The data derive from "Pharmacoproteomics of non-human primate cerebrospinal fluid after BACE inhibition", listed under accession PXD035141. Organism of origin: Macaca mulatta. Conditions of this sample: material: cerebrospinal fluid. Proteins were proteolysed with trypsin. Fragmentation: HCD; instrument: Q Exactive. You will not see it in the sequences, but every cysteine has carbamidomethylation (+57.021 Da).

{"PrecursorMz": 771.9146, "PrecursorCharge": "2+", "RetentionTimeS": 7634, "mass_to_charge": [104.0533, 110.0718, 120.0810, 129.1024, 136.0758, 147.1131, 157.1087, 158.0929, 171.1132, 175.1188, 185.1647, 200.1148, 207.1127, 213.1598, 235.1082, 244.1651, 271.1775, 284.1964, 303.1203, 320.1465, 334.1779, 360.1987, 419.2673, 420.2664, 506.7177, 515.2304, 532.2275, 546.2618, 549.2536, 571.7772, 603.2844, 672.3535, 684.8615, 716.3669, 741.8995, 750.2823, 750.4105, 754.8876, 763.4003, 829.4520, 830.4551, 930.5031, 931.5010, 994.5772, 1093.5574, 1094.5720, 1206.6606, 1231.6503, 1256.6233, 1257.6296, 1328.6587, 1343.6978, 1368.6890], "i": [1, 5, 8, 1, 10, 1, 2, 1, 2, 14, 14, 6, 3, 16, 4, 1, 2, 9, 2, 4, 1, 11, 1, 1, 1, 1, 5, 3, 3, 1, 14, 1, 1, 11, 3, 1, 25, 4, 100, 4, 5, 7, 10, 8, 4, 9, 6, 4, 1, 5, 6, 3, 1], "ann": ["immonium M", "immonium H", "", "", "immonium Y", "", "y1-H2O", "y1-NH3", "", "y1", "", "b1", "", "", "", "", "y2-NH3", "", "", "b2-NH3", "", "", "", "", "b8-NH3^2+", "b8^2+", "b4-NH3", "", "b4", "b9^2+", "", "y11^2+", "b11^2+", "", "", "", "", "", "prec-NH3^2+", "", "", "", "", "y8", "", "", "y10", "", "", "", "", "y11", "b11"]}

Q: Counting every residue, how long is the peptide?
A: 12 residues long.

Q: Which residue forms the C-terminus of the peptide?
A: It is arginine (R).

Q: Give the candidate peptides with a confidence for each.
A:
- (+43.01)-RHPDYSVMLLLR 0.85
- none of these 0.15